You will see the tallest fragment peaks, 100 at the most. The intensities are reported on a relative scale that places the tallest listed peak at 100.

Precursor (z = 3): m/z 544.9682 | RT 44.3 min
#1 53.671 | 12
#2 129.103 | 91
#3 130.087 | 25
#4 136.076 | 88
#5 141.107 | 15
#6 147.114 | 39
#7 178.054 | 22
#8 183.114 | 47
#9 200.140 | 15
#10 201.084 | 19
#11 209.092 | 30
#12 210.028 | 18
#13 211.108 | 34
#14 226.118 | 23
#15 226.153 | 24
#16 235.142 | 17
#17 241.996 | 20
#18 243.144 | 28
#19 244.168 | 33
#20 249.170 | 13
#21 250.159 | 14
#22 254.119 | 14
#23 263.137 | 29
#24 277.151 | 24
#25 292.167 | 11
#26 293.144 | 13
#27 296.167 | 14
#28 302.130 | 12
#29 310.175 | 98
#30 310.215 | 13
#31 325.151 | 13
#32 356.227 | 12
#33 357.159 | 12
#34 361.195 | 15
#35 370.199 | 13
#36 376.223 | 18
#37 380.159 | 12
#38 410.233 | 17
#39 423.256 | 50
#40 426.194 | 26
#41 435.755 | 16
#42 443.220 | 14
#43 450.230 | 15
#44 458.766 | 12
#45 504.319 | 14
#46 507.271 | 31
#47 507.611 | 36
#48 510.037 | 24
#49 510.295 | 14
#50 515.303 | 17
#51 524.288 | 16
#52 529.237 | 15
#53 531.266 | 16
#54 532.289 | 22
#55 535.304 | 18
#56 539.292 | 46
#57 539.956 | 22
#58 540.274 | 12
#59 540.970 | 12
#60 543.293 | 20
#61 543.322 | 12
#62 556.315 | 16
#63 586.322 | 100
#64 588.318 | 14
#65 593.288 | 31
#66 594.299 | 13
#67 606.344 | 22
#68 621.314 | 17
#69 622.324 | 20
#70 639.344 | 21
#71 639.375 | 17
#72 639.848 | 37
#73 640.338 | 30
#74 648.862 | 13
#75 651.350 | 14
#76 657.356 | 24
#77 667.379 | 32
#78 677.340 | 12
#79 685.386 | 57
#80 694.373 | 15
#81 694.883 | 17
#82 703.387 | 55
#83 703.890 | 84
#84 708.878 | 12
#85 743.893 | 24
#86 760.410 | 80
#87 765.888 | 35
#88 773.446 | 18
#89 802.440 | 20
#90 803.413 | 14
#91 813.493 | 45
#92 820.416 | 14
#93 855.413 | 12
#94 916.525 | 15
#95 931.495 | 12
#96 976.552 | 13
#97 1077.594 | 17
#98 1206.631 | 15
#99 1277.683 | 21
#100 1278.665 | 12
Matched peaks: {"147.114": "y1 +K", "310.175": "y2 +Y", "423.256": "y3 +I", "586.322": "y4 +Y", "685.386": "y5 +V", "813.493": "y6 +K", "976.552": "y7 +Y", "1077.594": "y8 +T", "539.292": "y8²⁺", "1206.631": "y9 +E", "1277.683": "y10 +A", "639.344": "y10²⁺", "703.387": "y11²⁺ +K", "760.410": "y12²⁺ +N", "356.227": "b3 +LNK", "556.315": "b5 +AE", "657.356": "b6 +T", "820.416": "b7 +Y", "524.288": "b9²⁺ +KV", "743.893": "b12²⁺ +YIY", "129.103": "y1-H2O", "130.087": "y1-NH3", "292.167": "y2-H2O", "293.144": "y2-NH3", "694.373": "y11-H2O²⁺", "694.883": "y11-NH3²⁺", "211.108": "b2-NH3", "410.233": "b4-NH3", "640.338": "b6-NH3", "931.495": "b8-NH3", "200.140": "a2", "201.084": "internal AE", "235.142": "internal VY-CO", "243.144": "internal NK", "263.137": "internal VY", "376.223": "internal VYI", "443.220": "internal NKAE", "504.319": "internal KVYI", "136.076": "imm Y", "703.890": "y11²⁺+i"}
Potential peptides:
* LNKAETYKVYIYK (very strong)
Formula: C78H121N17O21; Calculated monoisotopic mass: 1631.8923 Da; Mass error: -5.8 ppm; Share of listed intensity explained: 54%; Bonds covered: 12 of 12; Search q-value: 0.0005; From protein: Histone H2B (CHLRE_01g062172v5, A8JCT1); Protein positions: 28-40; Species: Chlamydomonas reinhardtii; Order not fixed by the main ion series: none

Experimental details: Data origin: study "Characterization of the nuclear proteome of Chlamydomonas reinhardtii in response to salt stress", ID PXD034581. Source species: Chlamydomonas reinhardtii. The study examines how the green alga Chlamydomonas reinhardtii adapts to moderate salt stress, which raises neutral lipid content without slowing growth. Exponential-phase cultures were given 0.1 M NaCl or plain TAP medium for 24 hours, and the nuclear proteome was compared in three biological replicates per condition. The sample: strain: CC-503 cw92 mt+; material: cells; extract: nuclear proteins; medium: TAP medium; time: 24 h. The protease here was trypsin. Spectrometer: maXis.